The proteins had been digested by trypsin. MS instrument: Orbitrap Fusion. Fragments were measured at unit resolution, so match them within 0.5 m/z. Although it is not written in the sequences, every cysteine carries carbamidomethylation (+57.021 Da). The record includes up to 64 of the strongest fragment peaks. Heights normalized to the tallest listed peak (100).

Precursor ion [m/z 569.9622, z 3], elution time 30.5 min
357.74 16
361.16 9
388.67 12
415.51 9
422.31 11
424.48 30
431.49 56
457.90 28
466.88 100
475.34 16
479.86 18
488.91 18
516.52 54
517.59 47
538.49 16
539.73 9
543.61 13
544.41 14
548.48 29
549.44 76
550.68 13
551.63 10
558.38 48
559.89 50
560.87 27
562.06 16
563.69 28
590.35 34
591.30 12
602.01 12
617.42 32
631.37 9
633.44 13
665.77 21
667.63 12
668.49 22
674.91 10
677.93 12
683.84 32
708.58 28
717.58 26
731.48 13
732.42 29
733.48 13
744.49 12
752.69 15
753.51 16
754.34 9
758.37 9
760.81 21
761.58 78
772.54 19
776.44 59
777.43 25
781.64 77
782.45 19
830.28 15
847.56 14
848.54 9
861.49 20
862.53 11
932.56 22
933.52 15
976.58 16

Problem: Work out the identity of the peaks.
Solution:
475.34  y(4)
590.35  y(5)
776.44  y(6)
847.56  y(7)
424.48  y(7)²⁺
976.58  y(8)
488.91  y(8)²⁺
538.49  y(9)²⁺
633.44  b(5)
732.42  b(6)
861.49  b(7)
431.49  b(7)²⁺
932.56  b(8)
466.88  b(8)²⁺
559.89  b(9)²⁺
617.42  b(10)²⁺
717.58  b(12)²⁺
781.64  b(13)²⁺
591.30  y(5) M+1
733.48  b(6) M+1
777.43  y(6) M+1
848.54  y(7) M+1
862.53  b(7) M+1
933.52  b(8) M+1

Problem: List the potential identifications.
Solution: RLDFTVEAWDTVQK (prob. 0.99)

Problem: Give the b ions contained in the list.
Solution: b5, b6, b7, b8, b9, b10, b12 and b13.

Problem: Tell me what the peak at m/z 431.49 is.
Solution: m/z 431.49 represents b(7)²⁺, namely the first 7 residues (RLDFTVE), charge 2+.